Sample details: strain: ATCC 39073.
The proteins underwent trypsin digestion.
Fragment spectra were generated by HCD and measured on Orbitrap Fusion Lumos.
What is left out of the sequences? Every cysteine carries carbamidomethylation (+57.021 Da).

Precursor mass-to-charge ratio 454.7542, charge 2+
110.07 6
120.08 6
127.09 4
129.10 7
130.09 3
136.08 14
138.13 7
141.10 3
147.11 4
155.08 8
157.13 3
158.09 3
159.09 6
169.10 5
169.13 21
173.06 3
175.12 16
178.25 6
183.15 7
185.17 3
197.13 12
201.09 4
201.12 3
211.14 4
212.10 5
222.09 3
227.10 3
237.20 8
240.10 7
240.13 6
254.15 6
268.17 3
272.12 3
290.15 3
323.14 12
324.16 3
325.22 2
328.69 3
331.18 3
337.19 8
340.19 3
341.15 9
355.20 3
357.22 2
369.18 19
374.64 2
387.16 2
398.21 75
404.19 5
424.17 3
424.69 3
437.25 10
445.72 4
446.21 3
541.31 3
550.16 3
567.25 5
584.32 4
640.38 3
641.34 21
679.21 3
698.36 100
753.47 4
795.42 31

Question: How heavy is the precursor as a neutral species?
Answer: 907.494 Da, obtained as 2 × (m/z − 1.00728).

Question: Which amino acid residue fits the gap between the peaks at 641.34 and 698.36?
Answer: Subtraction gives 57.02, which matches the residue mass of glycine (G) (57.02).

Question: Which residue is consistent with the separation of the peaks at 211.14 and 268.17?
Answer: The difference is 57.03, which corresponds to glycine (G), residue mass 57.02.

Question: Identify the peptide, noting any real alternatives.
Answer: LPGGFYVR - 99%

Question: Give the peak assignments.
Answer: 120.08 = immonium F | 127.09 = PG-CO internal | 136.08 = immonium Y | 155.08 = PG internal | 158.09 = y1-NH3 | 175.12 = y1 | 183.15 = a2 | 211.14 = b2 | 212.10 = PGG internal | 268.17 = b3 | 398.21 = y7²⁺ | 437.25 = y3 | 584.32 = y4 | 641.34 = y5 | 698.36 = y6 | 795.42 = y7

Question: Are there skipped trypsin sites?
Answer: None present.